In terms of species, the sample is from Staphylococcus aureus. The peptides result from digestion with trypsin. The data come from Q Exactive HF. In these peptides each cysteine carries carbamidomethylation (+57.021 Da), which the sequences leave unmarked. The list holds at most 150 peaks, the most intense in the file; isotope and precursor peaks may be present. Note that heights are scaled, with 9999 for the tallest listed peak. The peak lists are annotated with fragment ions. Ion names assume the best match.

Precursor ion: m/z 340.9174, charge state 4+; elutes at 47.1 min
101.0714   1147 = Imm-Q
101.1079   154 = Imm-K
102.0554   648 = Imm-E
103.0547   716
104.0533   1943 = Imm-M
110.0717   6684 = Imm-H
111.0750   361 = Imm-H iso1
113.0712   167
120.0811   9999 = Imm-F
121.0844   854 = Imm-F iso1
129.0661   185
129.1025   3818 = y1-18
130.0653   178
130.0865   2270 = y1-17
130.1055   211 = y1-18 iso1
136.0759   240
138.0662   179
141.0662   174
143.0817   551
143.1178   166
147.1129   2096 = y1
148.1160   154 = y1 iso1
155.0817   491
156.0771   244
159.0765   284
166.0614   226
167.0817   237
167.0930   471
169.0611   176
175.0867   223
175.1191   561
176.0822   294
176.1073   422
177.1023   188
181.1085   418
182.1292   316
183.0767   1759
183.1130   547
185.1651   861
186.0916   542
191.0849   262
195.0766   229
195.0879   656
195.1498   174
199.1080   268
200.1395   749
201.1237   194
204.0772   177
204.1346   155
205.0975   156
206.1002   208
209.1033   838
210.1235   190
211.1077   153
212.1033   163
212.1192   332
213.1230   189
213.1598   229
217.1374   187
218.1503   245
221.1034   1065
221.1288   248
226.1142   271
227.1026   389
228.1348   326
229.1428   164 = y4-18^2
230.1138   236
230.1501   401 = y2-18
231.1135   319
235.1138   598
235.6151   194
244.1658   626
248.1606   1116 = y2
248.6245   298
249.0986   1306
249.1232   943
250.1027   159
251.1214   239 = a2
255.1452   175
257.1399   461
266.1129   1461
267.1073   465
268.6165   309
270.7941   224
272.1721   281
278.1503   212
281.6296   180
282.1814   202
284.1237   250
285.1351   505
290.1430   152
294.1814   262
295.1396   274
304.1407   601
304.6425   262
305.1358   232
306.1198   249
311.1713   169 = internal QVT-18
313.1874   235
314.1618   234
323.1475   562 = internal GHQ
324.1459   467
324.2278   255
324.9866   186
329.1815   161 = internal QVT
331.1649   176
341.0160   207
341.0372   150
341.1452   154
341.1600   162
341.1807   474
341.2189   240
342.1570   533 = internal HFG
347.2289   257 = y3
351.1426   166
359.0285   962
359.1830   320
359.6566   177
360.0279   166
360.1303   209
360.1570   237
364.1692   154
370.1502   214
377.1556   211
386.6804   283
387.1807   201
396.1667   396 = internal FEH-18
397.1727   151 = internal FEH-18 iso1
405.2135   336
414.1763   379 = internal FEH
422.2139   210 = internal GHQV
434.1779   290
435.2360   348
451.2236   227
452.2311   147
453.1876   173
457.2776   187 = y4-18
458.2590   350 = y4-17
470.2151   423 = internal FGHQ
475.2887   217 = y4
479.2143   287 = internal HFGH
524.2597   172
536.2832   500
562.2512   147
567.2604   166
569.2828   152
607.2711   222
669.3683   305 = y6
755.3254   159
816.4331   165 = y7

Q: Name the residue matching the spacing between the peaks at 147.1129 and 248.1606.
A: Measured gap 101.0477 versus residue mass 101.0477: a match to threonine (T).

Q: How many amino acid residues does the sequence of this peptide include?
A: Peptide length = 11 residues.

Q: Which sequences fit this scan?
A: MFEHFGHQVTK 99%

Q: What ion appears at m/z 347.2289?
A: The ion y3 accounts for m/z 347.2289: the last 3 residues (VTK), charge 1+.

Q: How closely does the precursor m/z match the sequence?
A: Calculated m/z 340.9171 implies an error of +0.8 ppm.